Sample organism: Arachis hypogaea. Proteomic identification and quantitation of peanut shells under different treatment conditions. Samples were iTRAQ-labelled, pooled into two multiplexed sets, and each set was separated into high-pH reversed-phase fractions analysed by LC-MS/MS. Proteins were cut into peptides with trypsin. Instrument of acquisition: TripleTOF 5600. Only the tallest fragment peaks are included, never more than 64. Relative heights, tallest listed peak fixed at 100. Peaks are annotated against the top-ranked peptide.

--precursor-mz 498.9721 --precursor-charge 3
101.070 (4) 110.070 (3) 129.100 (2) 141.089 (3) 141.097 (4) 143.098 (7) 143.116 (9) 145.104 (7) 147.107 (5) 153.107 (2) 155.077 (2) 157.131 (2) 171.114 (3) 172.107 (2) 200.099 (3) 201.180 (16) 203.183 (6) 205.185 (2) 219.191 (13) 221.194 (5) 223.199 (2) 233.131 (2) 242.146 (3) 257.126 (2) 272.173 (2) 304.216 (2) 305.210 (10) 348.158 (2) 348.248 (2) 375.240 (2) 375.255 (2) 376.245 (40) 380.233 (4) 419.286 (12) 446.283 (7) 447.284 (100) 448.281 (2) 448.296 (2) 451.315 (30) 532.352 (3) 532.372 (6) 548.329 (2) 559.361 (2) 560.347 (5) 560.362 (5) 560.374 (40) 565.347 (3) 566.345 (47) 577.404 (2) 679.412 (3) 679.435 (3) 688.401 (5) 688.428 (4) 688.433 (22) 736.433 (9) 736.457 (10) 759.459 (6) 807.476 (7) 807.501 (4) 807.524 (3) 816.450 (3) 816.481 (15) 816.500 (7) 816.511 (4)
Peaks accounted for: y1 at 451.315, y2 at 566.345, y3 at 679.435, y4 at 736.457, y5 at 807.476, y8²⁺ at 560.347, b1 at 376.245, b2 at 447.284, b3 at 560.374, b4 at 688.428, b5 at 759.459, b6 at 816.481, y2-H2O at 548.329, a2 at 419.286, a3 at 532.372, internal GI-CO at 143.116, internal GI at 171.114, imm(Q) at 101.070, tag ion at 305.210
First choice: [iTRAQ8plex]-AAIQAGIDK[iTRAQ8plex]
Confidence in the match: very high, 99%
Molecular formula: C52[13C]14H115N17[15N]2O19
Calculated mass: 1493.9027 Da
Error: -5.5 ppm
Intensity explained: 64%
Bonds covered: 8 of 8
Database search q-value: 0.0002
Neutral mass: 1493.894 Da
Stretches of unproven order: none